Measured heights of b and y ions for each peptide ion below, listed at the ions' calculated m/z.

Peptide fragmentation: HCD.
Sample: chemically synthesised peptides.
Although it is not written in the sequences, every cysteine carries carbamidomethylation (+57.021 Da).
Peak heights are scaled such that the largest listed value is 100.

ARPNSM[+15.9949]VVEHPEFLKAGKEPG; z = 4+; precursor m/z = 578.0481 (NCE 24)
peak 173.092 I=100 y2
peak 586.819 I=50 y11++
peak 713.034 I=50 b19+++
peak 719.870 I=50 y13++

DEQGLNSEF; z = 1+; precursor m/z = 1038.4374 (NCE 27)
peak 245.077 I=16 b2
peak 295.129 I=5 y2
peak 373.135 I=25 b3
peak 382.161 I=6 y3
peak 430.157 I=100 b4
peak 496.204 I=14 y4
peak 543.241 I=54 b5
peak 609.288 I=6 y5
peak 657.284 I=21 b6
peak 666.309 I=7 y6
peak 744.316 I=35 b7
peak 794.368 I=15 y7
peak 873.358 I=10 b8

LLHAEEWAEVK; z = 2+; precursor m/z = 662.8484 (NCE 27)
peak 147.113 I=7 y1
peak 227.175 I=4 b2
peak 246.181 I=14 y2
peak 364.234 I=21 b3
peak 435.271 I=5 b4
peak 446.261 I=2 y4
peak 540.261 I=1 b9++
peak 549.764 I=100 y9++
peak 564.314 I=2 b5
peak 606.306 I=10 y10++
peak 632.340 I=3 y5
peak 693.357 I=3 b6
peak 761.383 I=4 y6
peak 879.436 I=2 b7
peak 890.425 I=12 y7
peak 950.473 I=5 b8
peak 961.463 I=27 y8
peak 1079.516 I=11 b9
peak 1098.521 I=9 y9
peak 1178.584 I=3 b10

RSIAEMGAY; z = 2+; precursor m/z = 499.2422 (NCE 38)
peak 182.081 I=100 y1
peak 244.140 I=2 b2
peak 253.118 I=11 y2
peak 279.156 I=1 b5++
peak 310.140 I=1 y3
peak 357.224 I=4 b3
peak 428.262 I=12 b4
peak 557.304 I=73 b5
peak 688.345 I=8 b6
peak 745.366 I=70 b7
peak 816.403 I=21 b8

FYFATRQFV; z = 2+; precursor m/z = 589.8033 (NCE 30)
peak 118.086 I=4 y1
peak 265.155 I=4 y2
peak 311.139 I=33 b2
peak 434.737 I=3 y7++
peak 457.730 I=2 b7++
peak 458.207 I=5 b3
peak 549.314 I=5 y4
peak 650.362 I=18 y5
peak 721.399 I=41 y6
peak 786.393 I=4 b6
peak 868.468 I=100 y7
peak 914.452 I=7 b7
peak 1031.531 I=9 y8
peak 1061.520 I=3 b8

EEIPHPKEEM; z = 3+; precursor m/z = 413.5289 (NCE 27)
peak 150.058 I=14 y1
peak 259.092 I=4 b2
peak 317.149 I=5 y5++
peak 385.679 I=36 y6++
peak 408.144 I=2 y3
peak 434.205 I=100 y7++
peak 490.747 I=16 y8++
peak 536.238 I=6 y4
peak 545.264 I=2 b9++
peak 555.268 I=3 y9++
peak 633.291 I=91 y5
peak 770.350 I=8 y6
peak 867.403 I=5 y7

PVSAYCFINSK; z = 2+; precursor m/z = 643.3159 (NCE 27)
peak 147.113 I=3 y1
peak 197.128 I=46 b2
peak 234.145 I=6 y2
peak 284.160 I=16 b3
peak 348.188 I=14 y3
peak 355.198 I=8 b4
peak 461.272 I=6 y4
peak 466.221 I=2 y7++
peak 518.261 I=4 b5
peak 545.255 I=1 y9++
peak 594.790 I=2 y10++
peak 608.340 I=8 y5
peak 678.292 I=2 b6
peak 768.371 I=17 y6
peak 825.360 I=3 b7
peak 931.434 I=23 y7
peak 938.444 I=3 b8
peak 1002.471 I=15 y8
peak 1089.503 I=100 y9
peak 1188.572 I=13 y10

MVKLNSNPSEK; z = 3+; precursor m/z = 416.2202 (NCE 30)
peak 147.113 I=26 y1
peak 230.624 I=31 y4++
peak 231.116 I=9 b2
peak 276.155 I=13 y2
peak 363.187 I=27 y3
peak 394.210 I=2 b7++
peak 460.240 I=100 y4
peak 472.295 I=5 b4
peak 508.772 I=26 y9++
peak 558.306 I=17 y10++
peak 574.283 I=6 y5
peak 586.338 I=3 b5
peak 661.315 I=7 y6
peak 673.370 I=13 b6
peak 775.358 I=14 y7
peak 888.442 I=23 y8

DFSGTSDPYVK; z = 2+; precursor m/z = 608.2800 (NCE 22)
peak 147.113 I=14 y1
peak 246.181 I=2 y2
peak 263.103 I=56 b2
peak 350.135 I=19 b3
peak 407.156 I=7 b4
peak 477.232 I=5 y9++
peak 506.297 I=33 y4
peak 508.204 I=10 b5
peak 550.767 I=7 y10++
peak 595.236 I=1 b6
peak 621.324 I=9 y5
peak 708.356 I=32 y6
peak 710.263 I=5 b7
peak 809.404 I=30 y7
peak 866.425 I=52 y8
peak 953.457 I=100 y9
peak 1069.447 I=5 b10

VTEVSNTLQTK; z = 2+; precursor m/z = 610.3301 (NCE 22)
peak 147.113 I=9 y1
peak 201.123 I=96 b2
peak 248.160 I=34 y2
peak 330.166 I=62 b3
peak 376.219 I=22 y3
peak 396.217 I=3 y7++
peak 429.234 I=42 b4
peak 445.751 I=2 y8++
peak 489.303 I=15 y4
peak 510.272 I=32 y9++
peak 516.266 I=8 b5
peak 560.796 I=49 y10++
peak 590.351 I=14 y5
peak 630.309 I=3 b6
peak 704.394 I=24 y6
peak 731.357 I=3 b7
peak 791.426 I=100 y7
peak 844.441 I=4 b8
peak 890.494 I=49 y8
peak 972.500 I=6 b9
peak 1019.537 I=68 y9
peak 1073.547 I=2 b10
peak 1120.584 I=11 y10

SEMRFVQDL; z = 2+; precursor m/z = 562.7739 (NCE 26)
peak 132.102 I=27 y1
peak 217.082 I=33 b2
peak 247.129 I=62 y2
peak 375.187 I=17 y3
peak 375.684 I=7 b6++
peak 439.713 I=8 b7++
peak 497.227 I=21 b8++
peak 504.223 I=12 b4
peak 651.292 I=12 b5
peak 750.360 I=80 b6
peak 878.419 I=100 b7
peak 908.466 I=31 y7
peak 993.446 I=50 b8

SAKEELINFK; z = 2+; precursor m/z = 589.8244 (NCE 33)
peak 147.113 I=46 y1
peak 159.076 I=15 b2
peak 287.171 I=9 b3
peak 294.181 I=54 y2
peak 408.224 I=72 y3
peak 416.214 I=32 b4
peak 510.790 I=79 y8++
peak 521.308 I=34 y4
peak 545.257 I=20 b5
peak 546.308 I=11 y9++
peak 634.392 I=32 y5
peak 658.341 I=27 b6
peak 763.435 I=59 y6
peak 771.425 I=17 b7
peak 885.468 I=9 b8
peak 892.477 I=100 y7
peak 1020.572 I=26 y8
peak 1032.536 I=3 b9

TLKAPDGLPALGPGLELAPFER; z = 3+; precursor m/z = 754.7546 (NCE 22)
peak 175.119 I=3 y1
peak 215.139 I=3 b2
peak 274.645 I=4 y4++
peak 304.162 I=1 y2
peak 343.234 I=2 b3
peak 398.732 I=2 b8++
peak 414.271 I=4 b4
peak 447.258 I=10 b9++
peak 482.777 I=24 b10++
peak 487.769 I=2 y8++
peak 539.319 I=23 b11++
peak 548.283 I=53 y4
peak 564.806 I=100 y10++
peak 567.830 I=36 b12++
peak 593.317 I=52 y11++
peak 616.356 I=3 b13++
peak 619.320 I=38 y5
peak 626.351 I=1 b6
peak 644.867 I=9 b14++
peak 649.859 I=14 y12++
peak 683.372 I=2 b7
peak 701.409 I=21 b15++
peak 732.404 I=32 y6
peak 733.904 I=60 y14++
peak 765.930 I=22 b16++
peak 790.446 I=1 y15++
peak 796.456 I=38 b8
peak 822.472 I=17 b17++
peak 857.991 I=20 b18++
peak 861.446 I=31 y7
peak 924.996 I=3 y18++
peak 960.515 I=2 y19++
peak 964.546 I=15 b10
peak 974.531 I=6 y8
peak 1024.562 I=3 y20++
peak 1031.552 I=6 y9
peak 1077.630 I=20 b11
peak 1128.605 I=34 y10
peak 1134.652 I=28 b12
peak 1185.626 I=27 y11
peak 1298.710 I=3 y12
peak 1369.747 I=1 y13

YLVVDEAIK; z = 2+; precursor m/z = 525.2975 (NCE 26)
peak 147.113 I=2 y1
peak 260.197 I=1 y2
peak 277.155 I=47 b2
peak 331.234 I=1 y3
peak 376.223 I=7 b3
peak 387.224 I=3 y7++
peak 460.277 I=3 y4
peak 575.304 I=10 y5
peak 674.372 I=37 y6
peak 773.440 I=100 y7
peak 886.524 I=10 y8